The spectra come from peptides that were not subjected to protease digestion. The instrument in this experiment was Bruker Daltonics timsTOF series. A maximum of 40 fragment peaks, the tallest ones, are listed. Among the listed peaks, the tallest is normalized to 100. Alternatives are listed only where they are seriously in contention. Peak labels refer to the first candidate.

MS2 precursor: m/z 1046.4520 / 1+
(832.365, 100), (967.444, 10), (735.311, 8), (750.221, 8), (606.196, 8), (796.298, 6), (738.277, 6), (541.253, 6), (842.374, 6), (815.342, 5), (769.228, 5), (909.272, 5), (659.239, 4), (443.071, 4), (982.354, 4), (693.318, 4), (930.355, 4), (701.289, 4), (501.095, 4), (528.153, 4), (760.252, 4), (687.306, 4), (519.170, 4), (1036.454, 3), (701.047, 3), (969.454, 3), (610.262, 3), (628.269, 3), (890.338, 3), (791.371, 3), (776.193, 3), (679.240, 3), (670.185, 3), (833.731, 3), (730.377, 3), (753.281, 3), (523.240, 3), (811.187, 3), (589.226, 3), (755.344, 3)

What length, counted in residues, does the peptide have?
Number of residues: 9.

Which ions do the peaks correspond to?
735.311 (y6), 832.365 (y7 +P), 523.240 (b5), 755.344 (b7 +MT), 842.374 (b8 +S), 815.342 (y7-NH3), 628.269 (int. PPNMTS)

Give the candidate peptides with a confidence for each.
DVPPNMTSW - 99%

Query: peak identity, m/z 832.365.
m/z 832.365, ion y7, the last 7 residues (PPNMTSW), charge 1+.

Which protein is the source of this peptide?
Anaphase-promoting complex subunit 1 (ANAPC1, Q9H1A4), residues 1126 to 1134.

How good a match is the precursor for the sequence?
Taking 1046.4612 as the calculated m/z, the error equals -8.8 ppm.